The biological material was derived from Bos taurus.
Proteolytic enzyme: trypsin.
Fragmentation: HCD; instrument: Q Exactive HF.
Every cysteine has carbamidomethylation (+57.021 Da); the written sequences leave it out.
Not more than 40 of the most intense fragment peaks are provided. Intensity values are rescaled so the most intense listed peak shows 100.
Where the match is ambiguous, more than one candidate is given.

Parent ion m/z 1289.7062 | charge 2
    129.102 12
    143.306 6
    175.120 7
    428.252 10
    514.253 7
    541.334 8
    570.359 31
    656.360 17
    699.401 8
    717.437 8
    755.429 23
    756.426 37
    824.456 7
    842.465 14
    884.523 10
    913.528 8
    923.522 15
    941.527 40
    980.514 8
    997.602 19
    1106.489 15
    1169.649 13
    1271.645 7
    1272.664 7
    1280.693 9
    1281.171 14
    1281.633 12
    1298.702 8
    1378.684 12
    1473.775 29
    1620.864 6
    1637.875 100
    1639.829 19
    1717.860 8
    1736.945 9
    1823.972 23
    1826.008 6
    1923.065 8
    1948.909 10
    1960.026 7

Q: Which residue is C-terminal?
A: Lysine, symbol K.

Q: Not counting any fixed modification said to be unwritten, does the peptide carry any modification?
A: No, there is none to report.

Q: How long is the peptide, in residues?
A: It has 24 residues.

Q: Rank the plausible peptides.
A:
1) LKGEIDVSVPELEGDLKGPQVDIK (confidence 99%)

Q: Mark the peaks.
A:
699.401	y6
756.426	y7
884.523	y8
997.602	y9
1169.649	y11
1298.702	y12
1637.875	y15
1736.945	y16
1823.972	y17
1923.065	y18
428.252	b4
541.334	b5
656.360	b6
755.429	b7
842.465	b8
941.527	b9
1280.693	b12
129.102	y1-H2O
1620.864	y15-NH3
824.456	b8-H2O
923.522	b9-H2O
1960.026	b19-NH3
980.514	b19-NH3(2+)
1281.171	precursor-NH3(2+)